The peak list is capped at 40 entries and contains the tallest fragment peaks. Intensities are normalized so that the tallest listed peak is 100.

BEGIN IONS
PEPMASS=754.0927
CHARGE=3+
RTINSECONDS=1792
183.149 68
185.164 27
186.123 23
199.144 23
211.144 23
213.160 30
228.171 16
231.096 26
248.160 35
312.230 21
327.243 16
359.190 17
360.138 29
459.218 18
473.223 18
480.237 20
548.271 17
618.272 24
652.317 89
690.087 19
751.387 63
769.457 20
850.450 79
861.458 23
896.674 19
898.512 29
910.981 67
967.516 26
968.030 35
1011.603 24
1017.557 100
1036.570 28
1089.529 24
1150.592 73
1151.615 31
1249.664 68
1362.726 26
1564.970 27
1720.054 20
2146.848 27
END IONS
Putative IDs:
  KVVIVTEELVDGKVVSTSETK, 0.50
  KVVIVTEEIVDGKVVSTSETK, 0.50
Measured neutral mass: 2259.256 Da
Peak assignments (first sequence): y10-H2O at 1017.557; y6 at 652.317; y8 at 850.450; y11 at 1150.592; y12 at 1249.664; y17^2 at 910.981; y7 at 751.387; y2 at 248.160; internal VI at 213.160; internal TEE at 360.138; b8 at 898.512; internal VI-CO at 185.164; y18^2 at 967.516; y13 at 1362.726; internal TE at 231.096; b9 at 1011.603; internal GK at 186.123; b2-NH3 at 211.144; internal VV at 199.144; y16^2 at 861.458; internal VVI at 312.230; internal TEEL at 473.223; y3-H2O at 359.190; b2 at 228.171; b3 at 327.243

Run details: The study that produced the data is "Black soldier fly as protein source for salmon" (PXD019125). The biological source of the sample is Salmo salar. The sample: material: skin mucus; time: 7 weeks of feeding. Proteolysis was carried out with trypsin. Acquired on Q Exactive with HCD.